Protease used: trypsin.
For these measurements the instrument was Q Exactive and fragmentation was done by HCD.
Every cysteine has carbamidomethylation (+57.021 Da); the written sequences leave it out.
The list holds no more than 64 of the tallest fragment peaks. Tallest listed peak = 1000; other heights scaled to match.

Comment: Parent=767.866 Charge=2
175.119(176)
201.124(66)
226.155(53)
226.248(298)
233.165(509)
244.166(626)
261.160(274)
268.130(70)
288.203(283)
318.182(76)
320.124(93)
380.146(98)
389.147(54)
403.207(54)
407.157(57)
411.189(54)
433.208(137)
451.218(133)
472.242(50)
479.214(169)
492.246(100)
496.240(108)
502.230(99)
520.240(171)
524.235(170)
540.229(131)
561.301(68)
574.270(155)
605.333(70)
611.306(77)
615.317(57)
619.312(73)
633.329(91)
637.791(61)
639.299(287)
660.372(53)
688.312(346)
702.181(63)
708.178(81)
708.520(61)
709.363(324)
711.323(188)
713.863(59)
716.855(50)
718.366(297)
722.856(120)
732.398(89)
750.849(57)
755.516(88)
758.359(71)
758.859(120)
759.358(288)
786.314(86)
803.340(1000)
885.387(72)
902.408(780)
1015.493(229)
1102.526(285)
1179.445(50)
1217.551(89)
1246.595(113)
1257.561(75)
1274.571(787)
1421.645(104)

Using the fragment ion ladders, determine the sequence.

Precursor m/z 767.866 at 2+ works out to 1533.717 Da neutral mass.

Reading from the C-terminal end, the y series starts at water plus a proton (19.018):
y1 175.119: +156.101 = R
y3 403.207: +228.088 = a gap consistent with M + P, or N + N
y5 574.270: +171.063 = a gap consistent with G + N
y6 688.312: +114.042 = N
y7 803.340: +115.028 = D
y8 902.408: +99.068 = V
y9 1015.493: +113.085 = L/I
y10 1102.526: +87.033 = S
y11 1217.551: +115.025 = D
y12 1274.571: +57.020 = G
y13 1421.645: +147.074 = F
Subtract the last y ion from the whole peptide (MH+): 113.08 = L/I

b ions in order from the N-terminus, measured from a proton (1.007):
b2 261.160: +260.153 = a gap consistent with F + L/I
b3 318.182: +57.022 = G
b4 433.208: +115.026 = D
b5 520.240: +87.032 = S
b6 633.329: +113.089 = L/I
b7 732.398: +99.069 = V

From these steps alone: LFGDSLVDN<171.063><228.088>R. Mass does not tell L from I, so L stands for either.

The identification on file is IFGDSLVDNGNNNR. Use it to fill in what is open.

Gap 171.063 -> GN (171.064)
Gap 228.088 -> NN (228.086)
Its calculated mass is 1533.717 Da, and the precursor gives 1533.717.

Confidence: 0.99
Assignments: y1 +R at 175.12; y3 +NN at 403.21; y5 +GN at 574.27; y6 +N at 688.31; y7 +D at 803.34; y8 +V at 902.41; y9 +L at 1015.49; y10 +S at 1102.53; y11 +D at 1217.55; y12 +G at 1274.57; y12(2+) at 637.79; y13 +F at 1421.65; y13(2+) at 711.32; b2 +IF at 261.16; b3 +G at 318.18; b4 +D at 433.21; b5 +S at 520.24; b6 +L at 633.33; b7 +V at 732.40; y7-NH3 at 786.31; y8-NH3 at 885.39; b5-H2O at 502.23; b6-H2O at 615.32; a2 at 233.17; a5 at 492.25; a6 at 605.33; parent-H2O(2+) at 758.86; parent-NH3(2+) at 759.36; SL internal at 201.12; FGD internal at 320.12; FGDS internal at 407.16